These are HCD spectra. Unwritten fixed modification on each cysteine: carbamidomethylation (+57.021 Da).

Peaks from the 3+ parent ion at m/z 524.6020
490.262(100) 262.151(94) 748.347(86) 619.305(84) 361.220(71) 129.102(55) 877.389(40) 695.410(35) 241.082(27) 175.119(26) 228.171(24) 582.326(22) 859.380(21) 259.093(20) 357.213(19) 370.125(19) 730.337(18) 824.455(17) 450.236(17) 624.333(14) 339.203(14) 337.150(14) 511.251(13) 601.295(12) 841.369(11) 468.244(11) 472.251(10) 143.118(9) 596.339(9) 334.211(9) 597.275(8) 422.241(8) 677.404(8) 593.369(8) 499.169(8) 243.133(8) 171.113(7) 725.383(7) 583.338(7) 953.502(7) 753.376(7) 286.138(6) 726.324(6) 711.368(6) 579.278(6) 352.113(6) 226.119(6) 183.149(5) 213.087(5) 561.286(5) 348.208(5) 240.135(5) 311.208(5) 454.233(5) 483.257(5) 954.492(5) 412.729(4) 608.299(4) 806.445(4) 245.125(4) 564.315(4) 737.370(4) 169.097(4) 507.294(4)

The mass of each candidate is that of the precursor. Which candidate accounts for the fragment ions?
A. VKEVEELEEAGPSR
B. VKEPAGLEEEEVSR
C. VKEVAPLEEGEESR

B, sequence VKEPAGLEEEEVSR. Match counts for b and y ions: 5 for A, 16 for B and 5 for C.

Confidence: high
Peak labels: 143.118 (int(GL-CO)); 169.097 (int(PA)); 171.113 (int(GL)); 175.119 (y(1)); 226.119 (int(PAG)); 228.171 (b(2)); 241.082 (int(EE-H2O)); 243.133 (int(LE)); 245.125 (y(2)-NH3); 259.093 (int(EE)); 262.151 (y(2)); 339.203 (b(3)-H2O); 348.208 (b(7)(2+)); 357.213 (b(3)); 361.220 (y(3)); 412.729 (b(8)(2+)); 468.244 (b(9)-H2O(2+)); 472.251 (y(4)-H2O); 490.262 (y(4)); 507.294 (b(5)-H2O); 564.315 (b(6)-H2O); 582.326 (b(6)); 601.295 (y(5)-H2O); 608.299 (y(11)(2+)); 619.305 (y(5)); 677.404 (b(7)-H2O); 695.410 (b(7)); 730.337 (y(6)-H2O); 748.347 (y(6)); 806.445 (b(8)-H2O); 824.455 (b(8)); 859.380 (y(7)-H2O); 877.389 (y(7)); 953.502 (b(9))